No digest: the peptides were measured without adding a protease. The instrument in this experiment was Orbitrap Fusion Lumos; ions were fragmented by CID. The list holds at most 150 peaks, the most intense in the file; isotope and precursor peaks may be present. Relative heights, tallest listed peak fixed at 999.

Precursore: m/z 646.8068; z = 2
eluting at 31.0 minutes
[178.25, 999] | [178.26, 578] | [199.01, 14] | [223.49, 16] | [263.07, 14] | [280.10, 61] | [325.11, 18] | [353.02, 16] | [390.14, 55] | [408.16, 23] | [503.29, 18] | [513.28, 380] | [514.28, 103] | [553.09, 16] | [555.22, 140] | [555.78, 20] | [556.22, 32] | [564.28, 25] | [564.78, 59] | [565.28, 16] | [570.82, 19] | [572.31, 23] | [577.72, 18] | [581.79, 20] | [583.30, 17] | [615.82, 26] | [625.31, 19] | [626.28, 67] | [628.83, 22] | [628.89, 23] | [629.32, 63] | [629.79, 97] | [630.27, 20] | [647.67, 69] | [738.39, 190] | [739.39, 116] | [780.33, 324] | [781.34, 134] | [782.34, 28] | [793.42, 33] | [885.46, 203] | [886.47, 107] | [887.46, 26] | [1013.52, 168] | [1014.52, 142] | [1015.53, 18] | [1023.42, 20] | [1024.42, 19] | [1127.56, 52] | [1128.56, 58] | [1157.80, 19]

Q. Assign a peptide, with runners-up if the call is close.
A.
  LRDQPQFQNM[Oxidation] (prob. 99%)

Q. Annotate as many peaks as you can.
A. y2-17 = 263.07; y2 = 280.10; y3-18 = 390.14; y3 = 408.16; b4 = 513.28; b4 M+1 = 514.28; y4 = 555.22; y4 M+1 = 556.22; b9(2+) = 564.28; b6 = 738.39; b6 M+1 = 739.39; y6 = 780.33; y6 M+1 = 781.34; y6 M+2 = 782.34; b7 = 885.46; b7 M+1 = 886.47; b7 M+2 = 887.46; b8 = 1013.52; b8 M+1 = 1014.52; b8 M+2 = 1015.53; y8 = 1023.42; y8 M+1 = 1024.42; b9 = 1127.56; b9 M+1 = 1128.56